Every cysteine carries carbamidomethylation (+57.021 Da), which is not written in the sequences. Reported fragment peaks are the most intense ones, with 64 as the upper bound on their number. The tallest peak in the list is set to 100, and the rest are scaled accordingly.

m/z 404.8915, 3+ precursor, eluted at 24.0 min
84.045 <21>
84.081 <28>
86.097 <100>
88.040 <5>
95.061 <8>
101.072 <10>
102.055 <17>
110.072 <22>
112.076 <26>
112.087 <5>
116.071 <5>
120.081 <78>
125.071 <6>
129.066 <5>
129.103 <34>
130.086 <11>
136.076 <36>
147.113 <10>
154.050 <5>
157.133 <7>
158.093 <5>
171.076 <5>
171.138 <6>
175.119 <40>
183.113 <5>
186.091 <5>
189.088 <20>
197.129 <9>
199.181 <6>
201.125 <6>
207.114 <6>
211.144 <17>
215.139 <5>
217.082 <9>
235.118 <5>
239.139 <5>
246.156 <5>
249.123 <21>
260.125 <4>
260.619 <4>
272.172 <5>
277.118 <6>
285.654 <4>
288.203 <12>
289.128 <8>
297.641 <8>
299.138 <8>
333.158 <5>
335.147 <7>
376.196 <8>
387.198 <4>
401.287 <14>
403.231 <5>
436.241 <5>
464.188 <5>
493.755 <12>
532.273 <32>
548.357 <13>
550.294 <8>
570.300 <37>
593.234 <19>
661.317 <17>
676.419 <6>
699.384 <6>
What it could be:
1) QRHDGAFLIR, 99%
Modified residues: none
Formula: C53H85N19O14
Monoisotopic mass: 1211.6523 Da
Precursor error: +0.3 ppm
Fragment ions:
86.097  imm(L/I)
120.081  imm(F)
175.119  y1+
110.072  imm(H)
84.045  imm(Q-NH3)
401.287  y3+
548.357  y4+
288.203  y2+
101.072  a1+
297.641  b5++
289.128  b5-NH3++
676.419  y6+
112.087  imm(R-NH3)
333.158  b6++
158.093  y1-NH3+
88.040  imm(D)
260.619  b4-NH3++
260.125  b4-H2O++

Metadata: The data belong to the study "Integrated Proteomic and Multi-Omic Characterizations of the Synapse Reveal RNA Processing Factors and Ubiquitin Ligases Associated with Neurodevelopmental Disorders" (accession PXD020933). Species in the dataset: Homo sapiens and Mus musculus. PSD fractionation (sucrose/Triton/deoxycholate) or antibody immunoprecipitation from cortex lysate; SDS-PAGE, gel slices trypsin-digested, peptides extracted, stage-tip desalting; nanoLC (EASY-nLC1200) on Q Exactive Plus Orbitrap. Conditions of this sample: strain: hiPSC-derived induced neurons; material: induced neurons; time: 3 weeks; extract: postsynaptic density fraction. Digestion was done with trypsin. Ions fragmented via HCD.